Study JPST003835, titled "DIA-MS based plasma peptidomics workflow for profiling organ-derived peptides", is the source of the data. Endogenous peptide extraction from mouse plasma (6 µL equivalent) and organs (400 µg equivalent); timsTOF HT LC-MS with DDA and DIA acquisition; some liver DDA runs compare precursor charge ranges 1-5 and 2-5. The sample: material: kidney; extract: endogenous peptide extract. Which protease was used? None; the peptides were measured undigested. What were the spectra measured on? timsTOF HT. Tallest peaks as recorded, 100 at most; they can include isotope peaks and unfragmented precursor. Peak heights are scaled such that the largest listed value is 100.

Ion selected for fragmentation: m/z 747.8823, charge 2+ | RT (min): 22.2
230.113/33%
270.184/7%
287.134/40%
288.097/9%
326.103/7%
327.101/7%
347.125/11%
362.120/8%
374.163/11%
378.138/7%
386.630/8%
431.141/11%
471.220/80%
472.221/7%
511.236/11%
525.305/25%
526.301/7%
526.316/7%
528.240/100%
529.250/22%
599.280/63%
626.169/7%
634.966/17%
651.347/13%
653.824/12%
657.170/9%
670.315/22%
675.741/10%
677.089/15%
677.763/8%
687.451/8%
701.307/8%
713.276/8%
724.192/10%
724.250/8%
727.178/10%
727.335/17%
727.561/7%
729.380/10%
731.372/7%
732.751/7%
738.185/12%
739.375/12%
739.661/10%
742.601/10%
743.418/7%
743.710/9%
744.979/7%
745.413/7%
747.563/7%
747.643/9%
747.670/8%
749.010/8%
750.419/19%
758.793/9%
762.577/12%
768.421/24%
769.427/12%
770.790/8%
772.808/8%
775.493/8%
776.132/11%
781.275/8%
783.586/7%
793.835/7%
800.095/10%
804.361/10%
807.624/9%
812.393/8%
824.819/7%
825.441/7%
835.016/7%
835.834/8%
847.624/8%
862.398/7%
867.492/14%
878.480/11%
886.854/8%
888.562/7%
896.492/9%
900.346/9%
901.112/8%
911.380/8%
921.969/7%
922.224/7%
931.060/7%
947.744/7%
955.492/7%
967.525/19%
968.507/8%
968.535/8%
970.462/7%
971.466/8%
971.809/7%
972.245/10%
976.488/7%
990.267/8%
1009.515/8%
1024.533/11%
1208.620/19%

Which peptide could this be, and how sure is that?
GIVGPTGSVGAAGPSGPN (firm)

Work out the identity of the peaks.
230.113: y2 | 270.184: b3 | 287.134: y3 | 374.163: y4 | 471.220: y5 | 472.221: y5 M+1 | 525.305: b6 | 528.240: y6 | 599.280: y7 | 651.347: b8-H2O | 670.315: y8 | 727.335: y9 | 739.375: prec-NH3²⁺ | 750.419: b9-H2O | 768.421: b9 | 769.427: b9 M+1 | 825.441: b10 | 878.480: b11-H2O | 896.492: b11 | 967.525: b12 | 968.535: b12 M+1 | 970.462: y12 | 971.466: y12 M+1 | 1024.533: b13 | 1208.620: b15

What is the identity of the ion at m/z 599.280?
mz=599.280; ion=y7; description=the last 7 residues (AGPSGPN), charge 1+

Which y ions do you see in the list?
y2, y3, y4, y5, y6, y7, y8, y9 and y12.